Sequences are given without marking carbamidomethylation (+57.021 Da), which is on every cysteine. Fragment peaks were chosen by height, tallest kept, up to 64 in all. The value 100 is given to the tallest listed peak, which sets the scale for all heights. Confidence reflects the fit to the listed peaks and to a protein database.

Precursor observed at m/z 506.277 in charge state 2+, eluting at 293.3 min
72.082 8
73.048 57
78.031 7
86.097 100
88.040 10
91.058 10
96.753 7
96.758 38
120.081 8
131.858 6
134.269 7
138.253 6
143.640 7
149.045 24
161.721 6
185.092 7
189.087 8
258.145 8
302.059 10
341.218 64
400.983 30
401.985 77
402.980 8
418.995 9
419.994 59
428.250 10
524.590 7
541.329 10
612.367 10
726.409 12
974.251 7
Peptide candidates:
1. DGLNALSPPK (99%)
Mods: none
Theoretical neutral mass: 1010.5397 Da
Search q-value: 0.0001
Protein: Sodium/potassium-transporting ATPase subunit alpha (TRIADDRAFT_63163, B3RIH3)
Precursor neutral mass: 1010.539 Da
What each peak is:
immonium L/I	86.097
y3	341.218
y7	726.409
y4	428.250
y6	612.367
a1	88.040
y5	541.329
a3	258.145

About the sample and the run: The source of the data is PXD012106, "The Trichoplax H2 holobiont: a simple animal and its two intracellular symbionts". Source organism: Trichoplax sp. H2. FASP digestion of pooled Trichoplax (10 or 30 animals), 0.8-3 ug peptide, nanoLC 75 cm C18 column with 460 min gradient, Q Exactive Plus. Recorded for this sample: material: whole animals. Peptides were generated by digestion with trypsin. Frag. method: HCD.